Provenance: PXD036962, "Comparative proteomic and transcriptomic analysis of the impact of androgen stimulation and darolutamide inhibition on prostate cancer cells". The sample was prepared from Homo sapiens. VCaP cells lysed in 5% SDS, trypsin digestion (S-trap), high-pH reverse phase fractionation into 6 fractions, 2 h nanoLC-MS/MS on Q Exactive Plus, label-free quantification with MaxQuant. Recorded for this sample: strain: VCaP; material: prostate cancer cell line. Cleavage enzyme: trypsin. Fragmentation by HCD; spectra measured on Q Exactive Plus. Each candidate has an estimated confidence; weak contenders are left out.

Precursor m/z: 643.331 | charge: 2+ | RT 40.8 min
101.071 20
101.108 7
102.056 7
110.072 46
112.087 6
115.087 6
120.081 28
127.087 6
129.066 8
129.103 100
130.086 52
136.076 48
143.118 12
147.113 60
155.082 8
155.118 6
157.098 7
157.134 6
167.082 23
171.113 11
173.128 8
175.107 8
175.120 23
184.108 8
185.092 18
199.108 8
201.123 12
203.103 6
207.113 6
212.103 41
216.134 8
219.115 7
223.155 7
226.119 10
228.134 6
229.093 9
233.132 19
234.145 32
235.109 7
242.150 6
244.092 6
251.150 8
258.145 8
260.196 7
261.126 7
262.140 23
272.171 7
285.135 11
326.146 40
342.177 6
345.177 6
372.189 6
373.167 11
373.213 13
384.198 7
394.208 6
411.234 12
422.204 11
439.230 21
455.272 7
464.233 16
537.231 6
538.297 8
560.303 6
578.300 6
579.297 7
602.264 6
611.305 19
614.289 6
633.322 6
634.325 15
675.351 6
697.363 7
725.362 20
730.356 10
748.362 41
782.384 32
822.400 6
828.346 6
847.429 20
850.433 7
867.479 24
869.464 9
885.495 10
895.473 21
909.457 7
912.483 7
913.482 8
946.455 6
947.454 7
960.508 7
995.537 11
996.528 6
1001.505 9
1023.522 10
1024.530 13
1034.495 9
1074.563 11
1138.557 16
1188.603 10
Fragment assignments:
129.103,y1-H2O
147.113,y1
130.086,y1-NH3
110.072,H immonium
212.103,b2
748.362,y6
326.146,b3
234.145,y2
120.081,F immonium
439.230,b4
847.429,y7
611.305,y5
464.233,y4
634.325,p-H2O^2
411.234,a4
1074.563,y9
422.204,b4-NH3
730.356,y6-H2O
1188.603,y10
1034.495,b9-H2O
184.108,a2
538.297,b5
216.134,y2-H2O
960.508,y8
101.108,K immonium
102.056,E immonium
675.351,b6
342.177,NNL internal
345.177,y3-H2O
Peptide: PNNLVHFTESK
Match confidence: 99%
Elemental formula: C57H88N16O18; Matched intensity: 47%; From protein: E3 ubiquitin-protein ligase UBR4 (UBR4, Q5T4S7); Position in protein: 2585-2595; Measured neutral mass: 1284.647 Da; Order taken from the database: T8-E9